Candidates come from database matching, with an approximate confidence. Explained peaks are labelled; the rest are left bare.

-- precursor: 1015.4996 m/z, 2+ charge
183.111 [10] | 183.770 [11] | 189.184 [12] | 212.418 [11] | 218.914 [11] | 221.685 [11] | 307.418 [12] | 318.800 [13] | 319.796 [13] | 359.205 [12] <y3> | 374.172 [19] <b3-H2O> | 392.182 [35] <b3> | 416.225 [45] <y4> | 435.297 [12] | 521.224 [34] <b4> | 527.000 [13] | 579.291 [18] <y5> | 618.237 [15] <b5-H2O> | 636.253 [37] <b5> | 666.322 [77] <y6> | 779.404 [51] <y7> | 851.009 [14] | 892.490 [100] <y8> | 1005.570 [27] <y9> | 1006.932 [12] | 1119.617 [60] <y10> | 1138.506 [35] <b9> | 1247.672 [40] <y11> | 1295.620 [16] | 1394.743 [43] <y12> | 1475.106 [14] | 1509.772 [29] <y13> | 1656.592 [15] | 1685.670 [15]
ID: [Formyl]-YSLEDFQNIIISYGPSR
Confidence: 0.85
Formula: C92H136N22O30
Source protein: Nucleoporin NIC96 (NIC96, P34077)
Organism: Saccharomyces cerevisiae
Residues whose order the peaks leave open: Y1-L3, P15-R17

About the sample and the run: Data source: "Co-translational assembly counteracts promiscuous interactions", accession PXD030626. Material from Saccharomyces cerevisiae was analysed. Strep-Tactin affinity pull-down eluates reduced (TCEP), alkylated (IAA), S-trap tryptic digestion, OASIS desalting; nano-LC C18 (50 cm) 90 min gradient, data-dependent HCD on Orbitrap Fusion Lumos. Conditions of this sample: material: affinity pull-down eluate. Digest: trypsin. The measurements were made on Orbitrap Fusion Lumos. Fragments with a clear isotope pattern were recalculated as singly charged ions.